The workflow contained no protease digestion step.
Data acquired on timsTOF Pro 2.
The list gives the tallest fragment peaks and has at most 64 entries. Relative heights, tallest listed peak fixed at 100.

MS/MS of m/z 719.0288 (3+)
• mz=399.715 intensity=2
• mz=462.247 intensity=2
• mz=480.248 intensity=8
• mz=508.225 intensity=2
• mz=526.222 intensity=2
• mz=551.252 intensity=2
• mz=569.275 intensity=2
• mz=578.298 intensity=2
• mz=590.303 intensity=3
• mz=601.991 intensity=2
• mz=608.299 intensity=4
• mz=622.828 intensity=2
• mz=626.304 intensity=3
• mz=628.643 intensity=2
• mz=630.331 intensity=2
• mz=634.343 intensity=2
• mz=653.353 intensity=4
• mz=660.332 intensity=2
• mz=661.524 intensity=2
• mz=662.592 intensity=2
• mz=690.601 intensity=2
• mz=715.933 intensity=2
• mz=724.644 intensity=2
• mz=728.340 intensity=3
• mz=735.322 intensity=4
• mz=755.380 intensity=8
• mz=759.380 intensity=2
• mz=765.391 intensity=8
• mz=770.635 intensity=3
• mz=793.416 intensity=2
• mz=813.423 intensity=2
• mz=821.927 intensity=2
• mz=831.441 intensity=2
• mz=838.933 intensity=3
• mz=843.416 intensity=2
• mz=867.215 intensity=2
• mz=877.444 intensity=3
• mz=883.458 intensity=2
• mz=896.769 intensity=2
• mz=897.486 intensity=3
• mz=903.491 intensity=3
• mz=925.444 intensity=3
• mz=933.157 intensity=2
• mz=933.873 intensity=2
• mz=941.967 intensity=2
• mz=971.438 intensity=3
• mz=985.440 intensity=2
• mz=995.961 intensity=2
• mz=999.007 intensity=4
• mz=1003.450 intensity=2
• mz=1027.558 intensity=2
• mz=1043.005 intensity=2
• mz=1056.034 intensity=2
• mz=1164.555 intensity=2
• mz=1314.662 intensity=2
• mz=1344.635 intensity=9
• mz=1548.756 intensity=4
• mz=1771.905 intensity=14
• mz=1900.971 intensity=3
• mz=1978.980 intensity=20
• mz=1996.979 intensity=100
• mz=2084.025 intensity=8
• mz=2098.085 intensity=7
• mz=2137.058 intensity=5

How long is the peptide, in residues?
19 residues.

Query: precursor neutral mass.
2154.065 Da, obtained as 3 × (m/z − 1.00728).

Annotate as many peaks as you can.
y_4: 480.25
y_5 +Q: 608.30
y_6 +F: 755.38
y_8 +ES: 971.44
y_11 +PYL: 1344.64
y_13 2+ +GK: 765.39
y_14 2+ +L: 821.93
y_15 +E: 1771.91
y_17 +PQ: 1996.98
y_17 2+: 999.01
y_18 +S: 2084.03
b_6: 626.30
y_4-H2O: 462.25
y_12-NH3 2+: 728.34
y_14-NH3 2+: 813.42
y_15-H2O 2+: 877.44
y_16-NH3 2+: 941.97
y_17-H2O: 1978.98
b_8-H2O: 793.42
internal-PQELGK: 653.35

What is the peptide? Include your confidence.
ASPQELGKPYLESFQPNLH
How sure: confident

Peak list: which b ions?
b6.